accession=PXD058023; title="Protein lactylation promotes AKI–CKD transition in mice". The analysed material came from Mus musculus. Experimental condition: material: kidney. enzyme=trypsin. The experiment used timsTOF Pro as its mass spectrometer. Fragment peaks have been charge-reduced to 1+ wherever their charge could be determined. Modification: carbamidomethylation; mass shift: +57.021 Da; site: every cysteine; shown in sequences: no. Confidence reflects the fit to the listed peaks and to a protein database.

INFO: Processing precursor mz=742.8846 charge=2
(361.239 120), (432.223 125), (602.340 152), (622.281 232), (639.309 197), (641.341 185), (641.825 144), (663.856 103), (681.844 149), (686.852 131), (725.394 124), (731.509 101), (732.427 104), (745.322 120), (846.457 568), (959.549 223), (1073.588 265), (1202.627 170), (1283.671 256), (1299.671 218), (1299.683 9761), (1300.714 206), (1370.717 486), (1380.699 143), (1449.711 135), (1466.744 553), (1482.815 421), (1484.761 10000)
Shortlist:
1) NAPENLDEQIK[+86.0368]K, highly likely, 85%
2) NAPENLDEQIKK[+86.0368], less likely, 5%
Positional isomers that this scan does not fully resolve.
Elemental formula: C63H105N17O24 | Calculated mass: 1483.7518 Da | Share of listed intensity explained: 88% | Protein: Complex I assembly factor ACAD9, mitochondrial (Acad9, Q8JZN5) | Location: 593-604 | Taxon: Mus musculus | Residues whose order the peaks leave open: D7-I10, K11-K12
Annotated peaks (best match): 361.239 y2, 622.281 b6-NH3, 639.309 b6, 641.341 y10-H2O++, 641.825 y10-NH3++, 846.457 y6, 959.549 y7, 1073.588 y8, 1202.627 y9, 1299.683 y10, 1370.717 y11, 1484.761 prec